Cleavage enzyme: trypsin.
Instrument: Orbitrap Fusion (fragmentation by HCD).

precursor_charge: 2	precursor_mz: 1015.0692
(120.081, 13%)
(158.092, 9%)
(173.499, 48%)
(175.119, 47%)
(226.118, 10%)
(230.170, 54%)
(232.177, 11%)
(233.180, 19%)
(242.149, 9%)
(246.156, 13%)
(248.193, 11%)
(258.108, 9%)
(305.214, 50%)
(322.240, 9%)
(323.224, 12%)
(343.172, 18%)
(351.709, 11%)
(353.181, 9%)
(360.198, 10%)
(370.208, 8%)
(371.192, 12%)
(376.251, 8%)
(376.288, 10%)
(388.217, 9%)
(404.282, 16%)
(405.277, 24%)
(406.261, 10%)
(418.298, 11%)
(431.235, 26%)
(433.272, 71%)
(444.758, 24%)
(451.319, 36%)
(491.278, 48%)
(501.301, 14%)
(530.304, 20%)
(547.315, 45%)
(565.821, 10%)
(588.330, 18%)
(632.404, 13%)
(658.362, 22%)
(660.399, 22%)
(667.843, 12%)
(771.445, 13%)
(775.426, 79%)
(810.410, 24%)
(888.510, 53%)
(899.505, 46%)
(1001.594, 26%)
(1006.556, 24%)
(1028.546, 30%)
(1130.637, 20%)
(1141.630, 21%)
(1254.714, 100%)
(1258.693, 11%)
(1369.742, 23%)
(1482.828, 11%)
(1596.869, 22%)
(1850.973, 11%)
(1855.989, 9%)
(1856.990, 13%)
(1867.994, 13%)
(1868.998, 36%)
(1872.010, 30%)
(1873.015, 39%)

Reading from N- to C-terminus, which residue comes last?
Arginine (R)

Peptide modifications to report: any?
Modified: yes (a TMTpro tag on the N-terminus).

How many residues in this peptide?
It contains 15 residues.

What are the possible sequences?
[TMTpro]-QNLDLLEQLQVANAR (secure)

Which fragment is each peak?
[(158.092, "y1-NH3"), (175.119, "y1"), (242.149, "internal QL"), (246.156, "y2"), (258.108, "internal EQ"), (305.214, "cleaved tag"), (343.172, "y3-NH3"), (353.181, "internal LEQ-H2O"), (360.198, "y3"), (370.208, "internal QLQ"), (371.192, "internal LEQ"), (405.277, "a1"), (431.235, "y4"), (433.272, "b1"), (530.304, "y5"), (547.315, "b2"), (632.404, "a3"), (658.362, "y6"), (660.399, "b3"), (771.445, "y7"), (775.426, "b4"), (888.510, "b5"), (899.505, "y8"), (1001.594, "b6"), (1006.556, "precursor-NH3 2+"), (1028.546, "y9"), (1130.637, "b7"), (1141.630, "y10"), (1254.714, "y11"), (1258.693, "b8"), (1369.742, "y12"), (1482.828, "y13"), (1596.869, "y14")]

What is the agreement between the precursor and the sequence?
From the calculated m/z, 1015.0717, an error of -2.5 ppm follows.

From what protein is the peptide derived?
TBC1 domain family member 1 (Tbc1d1, A0A8I5ZMX5), residues 1182 to 1196 (shared; other genes: 1).

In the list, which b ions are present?
b1, b2, b3, b4, b5, b6, b7 and b8.

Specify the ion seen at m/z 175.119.
The peak at m/z 175.119 is assigned to y1, which represents the last residue (R), charge 1+.